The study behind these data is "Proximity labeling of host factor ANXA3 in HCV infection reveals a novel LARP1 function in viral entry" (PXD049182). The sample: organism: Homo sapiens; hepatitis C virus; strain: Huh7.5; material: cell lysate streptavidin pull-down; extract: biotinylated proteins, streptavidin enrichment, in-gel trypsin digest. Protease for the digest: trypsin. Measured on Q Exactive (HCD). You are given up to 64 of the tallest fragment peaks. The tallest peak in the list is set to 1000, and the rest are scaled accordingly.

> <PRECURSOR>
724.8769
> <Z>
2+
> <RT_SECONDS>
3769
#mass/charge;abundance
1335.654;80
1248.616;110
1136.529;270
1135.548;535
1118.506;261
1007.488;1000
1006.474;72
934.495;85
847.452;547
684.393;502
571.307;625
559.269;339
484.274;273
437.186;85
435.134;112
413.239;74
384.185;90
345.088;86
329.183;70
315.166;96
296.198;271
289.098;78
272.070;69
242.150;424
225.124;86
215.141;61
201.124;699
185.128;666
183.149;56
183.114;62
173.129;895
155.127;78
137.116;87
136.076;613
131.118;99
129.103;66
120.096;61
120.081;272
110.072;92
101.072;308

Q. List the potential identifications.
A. LSIQC[+57.0215]YLSALDR[+10.0083] (secure, 99%)

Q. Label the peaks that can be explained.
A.
imm Q 101.072
imm Y 136.076
a2 173.129
b2-H2O 183.114
y1 185.128
b2 201.124
int. IQ 242.150
int. QC[+57.0215] 289.098
b3-H2O 296.198
int. SIQ 329.183
y3 413.239
int. C[+57.0215]YL 437.186
y4 484.274
y9-H2O++ 559.269
y5 571.307
y6 684.393
y7 847.452
y8 1007.488
y9-NH3 1118.506
y9 1135.548
y10 1248.616
y11 1335.654

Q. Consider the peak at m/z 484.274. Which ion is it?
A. m/z 484.274 = y4; the last 4 residues (ALDR), charge 1+.

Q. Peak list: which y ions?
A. y1, y3, y4, y5, y6, y7, y8, y9, y10 and y11.

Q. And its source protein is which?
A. Hydroxymethylglutaryl-CoA synthase, cytoplasmic (HMGCS1, Q01581, Homo sapiens), residues 220 to 231.

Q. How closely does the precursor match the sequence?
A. With a calculated m/z of 724.8757, the error comes to +1.6 ppm.